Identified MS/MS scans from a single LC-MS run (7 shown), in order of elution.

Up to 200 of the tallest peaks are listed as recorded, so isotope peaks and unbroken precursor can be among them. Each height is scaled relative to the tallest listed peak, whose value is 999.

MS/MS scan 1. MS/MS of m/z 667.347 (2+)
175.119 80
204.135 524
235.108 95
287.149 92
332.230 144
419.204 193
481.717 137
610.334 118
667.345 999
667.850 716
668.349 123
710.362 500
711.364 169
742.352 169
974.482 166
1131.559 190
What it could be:
* DFRPPEPYKGK [0.90]
Mods: none
Theoretical neutral mass: 1332.6826 Da
Share of listed intensity explained: 67%
Organism: Pseudomonas aeruginosa
Annotated peaks: 204.135 y2; 332.230 y3; 419.204 b3; 742.352 b6; 235.108 a2; 667.345 parent^2+; 667.850 parent^2+ isotope; 668.349 parent^2+ 2nd isotope

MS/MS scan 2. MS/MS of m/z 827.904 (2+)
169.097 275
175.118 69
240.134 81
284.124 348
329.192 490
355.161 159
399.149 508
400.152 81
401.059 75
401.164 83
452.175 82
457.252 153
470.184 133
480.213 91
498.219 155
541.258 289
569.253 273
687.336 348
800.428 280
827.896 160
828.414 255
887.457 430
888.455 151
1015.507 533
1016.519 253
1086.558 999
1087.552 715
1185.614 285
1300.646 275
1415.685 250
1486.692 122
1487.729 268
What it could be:
* APADDVAQSLTEQPGR [0.99]
Mods: none
Theoretical neutral mass: 1653.7958 Da
Share of listed intensity explained: 82%
Organism: Pseudomonas aeruginosa
Annotated peaks: 175.118 y1; 329.192 y3; 457.252 y4; 687.336 y6; 800.428 y7; 887.457 y8; 1015.507 y9; 1086.558 y10; 1185.614 y11; 1300.646 y12; 1415.685 y13; 1486.692 y14; 169.097 b2; 240.134 b3; 355.161 b4; 470.184 b5; 569.253 b6; 452.175 b5-H2O; 541.258 a6; 284.124 int. PAD; 399.149 int. PADD; 401.164 int. ADDV; 498.219 int. PADDV; 400.152 int. PADD isotope; 888.455 y8 isotope; 1016.519 y9 isotope

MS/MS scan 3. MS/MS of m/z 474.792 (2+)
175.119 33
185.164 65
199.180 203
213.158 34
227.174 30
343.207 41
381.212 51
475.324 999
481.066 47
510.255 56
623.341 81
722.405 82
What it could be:
* LLVLEFSK [0.90]
Mods: none
Theoretical neutral mass: 947.5692 Da
Share of listed intensity explained: 35%
Annotated peaks: 381.212 y3; 510.255 y4; 623.341 y5; 722.405 y6; 227.174 b2; 199.180 a2; 185.164 int. LV-CO; 213.158 int. LV

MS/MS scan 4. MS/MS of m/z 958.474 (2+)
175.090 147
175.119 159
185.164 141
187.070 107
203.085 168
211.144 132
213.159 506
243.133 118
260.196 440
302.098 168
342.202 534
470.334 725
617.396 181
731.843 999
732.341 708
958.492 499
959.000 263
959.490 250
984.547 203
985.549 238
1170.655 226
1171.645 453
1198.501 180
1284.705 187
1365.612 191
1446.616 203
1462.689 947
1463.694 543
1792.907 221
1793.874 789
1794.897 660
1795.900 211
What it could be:
* MADDAELSVHETFPILK [0.90]
Mods: none
Theoretical neutral mass: 1914.9397 Da
Share of listed intensity explained: 25%
Organism: Pseudomonas aeruginosa
Annotated peaks: 260.196 y2; 470.334 y4; 617.396 y5; 984.547 y8; 1170.655 y10; 203.085 b2; 1198.501 b11; 1446.616 b13; 175.090 a2; 302.098 int. ADD; 985.549 y8 isotope

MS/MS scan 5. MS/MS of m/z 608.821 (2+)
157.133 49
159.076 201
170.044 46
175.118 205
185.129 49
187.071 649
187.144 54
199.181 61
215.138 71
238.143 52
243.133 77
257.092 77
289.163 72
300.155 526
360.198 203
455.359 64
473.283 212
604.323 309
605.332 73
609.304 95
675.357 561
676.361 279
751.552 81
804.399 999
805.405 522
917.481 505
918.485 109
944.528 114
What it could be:
* DALIEAMLANR [0.99]
Mods: none
Theoretical neutral mass: 1215.6282 Da
Share of listed intensity explained: 90%
Organism: Pseudomonas aeruginosa
Annotated peaks: 175.118 y1; 289.163 y2; 360.198 y3; 473.283 y4; 604.323 y5; 675.357 y6; 804.399 y7; 917.481 y8; 187.071 b2; 300.155 b3; 159.076 a2; 157.133 int. AL-CO; 185.129 int. AL; 215.138 int. IE-CO; 243.133 int. IE; 605.332 y5 isotope; 676.361 y6 isotope; 805.405 y7 isotope; 918.485 y8 isotope

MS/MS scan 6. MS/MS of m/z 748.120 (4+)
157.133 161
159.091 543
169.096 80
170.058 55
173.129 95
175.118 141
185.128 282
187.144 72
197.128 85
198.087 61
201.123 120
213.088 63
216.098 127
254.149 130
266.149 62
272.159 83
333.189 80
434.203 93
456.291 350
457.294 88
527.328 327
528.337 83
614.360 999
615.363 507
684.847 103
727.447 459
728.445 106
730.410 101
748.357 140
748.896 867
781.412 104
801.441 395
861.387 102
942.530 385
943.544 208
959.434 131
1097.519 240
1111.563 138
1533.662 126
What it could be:
* IADERPQTGEFSSDWQSLSQLSAPLAR [0.90]
Mods: none
Theoretical neutral mass: 2988.4577 Da
Share of listed intensity explained: 63%
Organism: Pseudomonas aeruginosa
Annotated peaks: 175.118 y1; 456.291 y4; 527.328 y5; 614.360 y6; 727.447 y7; 942.530 y9; 185.128 b2; 1097.519 b10; 157.133 a2; 272.159 a3; 169.096 int. AP; 173.129 int. SL-CO; 198.087 int. QS-H2O; 201.123 int. SL; 216.098 int. QS; 159.091 imm W; 457.294 y4 isotope; 528.337 y5 isotope; 615.363 y6 isotope; 728.445 y7 isotope

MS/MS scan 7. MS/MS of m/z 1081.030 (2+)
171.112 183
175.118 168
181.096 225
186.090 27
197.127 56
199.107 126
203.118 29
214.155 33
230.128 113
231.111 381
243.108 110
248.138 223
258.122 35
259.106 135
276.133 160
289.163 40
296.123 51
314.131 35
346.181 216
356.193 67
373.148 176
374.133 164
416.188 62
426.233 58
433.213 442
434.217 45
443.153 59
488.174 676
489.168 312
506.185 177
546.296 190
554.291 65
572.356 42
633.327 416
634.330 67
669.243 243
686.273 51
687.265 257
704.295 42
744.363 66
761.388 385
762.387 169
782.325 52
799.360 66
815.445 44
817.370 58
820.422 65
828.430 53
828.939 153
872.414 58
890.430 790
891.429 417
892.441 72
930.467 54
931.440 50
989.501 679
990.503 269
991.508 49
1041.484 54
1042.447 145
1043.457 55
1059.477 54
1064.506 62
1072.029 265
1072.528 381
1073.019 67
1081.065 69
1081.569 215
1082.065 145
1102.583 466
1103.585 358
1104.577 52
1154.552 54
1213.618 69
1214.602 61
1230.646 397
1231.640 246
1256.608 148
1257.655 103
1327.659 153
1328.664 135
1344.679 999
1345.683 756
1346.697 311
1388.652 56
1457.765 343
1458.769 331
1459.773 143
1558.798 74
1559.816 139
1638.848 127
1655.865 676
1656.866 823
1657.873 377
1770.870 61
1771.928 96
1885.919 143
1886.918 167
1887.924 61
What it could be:
* QFDDPTLNQLVEQSLSGNR [0.99]
Mods: none
Theoretical neutral mass: 2160.0447 Da
Share of listed intensity explained: 84%
Organism: Pseudomonas aeruginosa
Annotated peaks: 175.118 y1; 289.163 y2; 346.181 y3; 433.213 y4; 546.296 y5; 633.327 y6; 761.388 y7; 890.430 y8; 989.501 y9; 1102.583 y10; 1230.646 y11; 1344.679 y12; 1457.765 y13; 1558.798 y14; 1655.865 y15; 828.430 y15^2+; 1770.870 y16; 1885.919 y17; 276.133 b2; 506.185 b4; 704.295 b6; 817.370 b7; 1059.477 b9; 416.188 y4-NH3; 744.363 y7-NH3; 872.414 y8-H2O; 1213.618 y11-NH3; 1327.659 y12-NH3; 1638.848 y15-NH3; 258.122 b2-H2O; 259.106 b2-NH3; 373.148 b3-H2O; 374.133 b3-NH3; 488.174 b4-H2O; 686.273 b6-H2O; 687.265 b6-NH3; 799.360 b7-H2O; 1042.447 b9-NH3; 1154.552 b10-H2O; 248.138 a2; 1072.029 parent-H2O^2+; 171.112 int. PT-CO; 181.096 int. PT-H2O; 199.107 int. PT; 243.108 int. NQ; 296.123 int. DPT-H2O; 314.131 int. DPT; 356.193 int. LNQ; 426.233 int. PTLN; 554.291 int. PTLNQ; 434.217 y4 isotope; 634.330 y6 isotope; 762.387 y7 isotope; 891.429 y8 isotope; 990.503 y9 isotope; 991.508 y9 2nd isotope; 1043.457 b9-NH3 isotope; 1072.528 parent-H2O^2+ isotope; 1103.585 y10 isotope; 1231.640 y11 isotope; 1328.664 y12-NH3 isotope; 1345.683 y12 isotope; 1346.697 y12 2nd isotope; 1458.769 y13 isotope; 1459.773 y13 2nd isotope; 1656.866 y15 isotope; 1657.873 y15 2nd isotope; 1886.918 y17 isotope; 1887.924 y17 2nd isotope

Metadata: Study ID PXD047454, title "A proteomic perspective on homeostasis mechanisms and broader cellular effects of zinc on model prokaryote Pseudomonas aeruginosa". Sample source (organism): Pseudomonas aeruginosa PAO1. Experimental condition: material: cells; medium: M9 minimal medium; time: 16 h (mid-log phase). Peptides were produced with trypsin as the protease. The peptides were measured on Q Exactive.